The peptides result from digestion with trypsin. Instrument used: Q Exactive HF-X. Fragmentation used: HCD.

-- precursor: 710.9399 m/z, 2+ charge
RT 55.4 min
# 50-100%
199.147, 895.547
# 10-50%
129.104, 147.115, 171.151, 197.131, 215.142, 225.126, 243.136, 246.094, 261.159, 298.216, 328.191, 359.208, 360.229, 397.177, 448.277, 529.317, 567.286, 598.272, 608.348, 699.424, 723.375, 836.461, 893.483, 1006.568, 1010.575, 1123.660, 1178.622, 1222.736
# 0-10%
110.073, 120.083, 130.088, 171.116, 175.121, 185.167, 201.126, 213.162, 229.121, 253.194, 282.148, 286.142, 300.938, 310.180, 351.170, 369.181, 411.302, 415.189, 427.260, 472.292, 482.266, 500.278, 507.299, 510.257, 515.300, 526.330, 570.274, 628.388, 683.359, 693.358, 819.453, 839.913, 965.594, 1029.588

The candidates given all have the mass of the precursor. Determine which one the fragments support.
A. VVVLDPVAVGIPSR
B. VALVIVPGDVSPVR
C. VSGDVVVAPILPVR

Best fit: A

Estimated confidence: firm, 99%
Interpreted peaks: internal VA at 171.12, a2 at 171.15, y1 at 175.12, internal VL-CO at 185.17, internal PV at 197.13, b2 at 199.15, internal LD-CO at 201.13, internal VL at 213.16, internal LD at 229.12, b3 at 298.22, internal VLD at 328.19, y3 at 359.21, b4 at 411.30, internal VVLD at 427.26, y9²⁺ at 448.28, y4 at 472.29, b5 at 526.33, y5 at 529.32, y6 at 628.39, y7 at 699.42, y9 at 895.55, y10 at 1010.58, y11 at 1123.66, y12 at 1222.74
Probably mixed in: ELGDLGIDTFVNK, 2+, precursor 710.88. Ions: y1 at 147.12, b2 at 243.14, y2 at 261.16, y3 at 360.23, b4 at 415.19, y4 at 507.30, y5 at 608.35, y6 at 723.38, y7 at 836.46, y8 at 893.48, y9 at 1006.57, y11 at 1178.62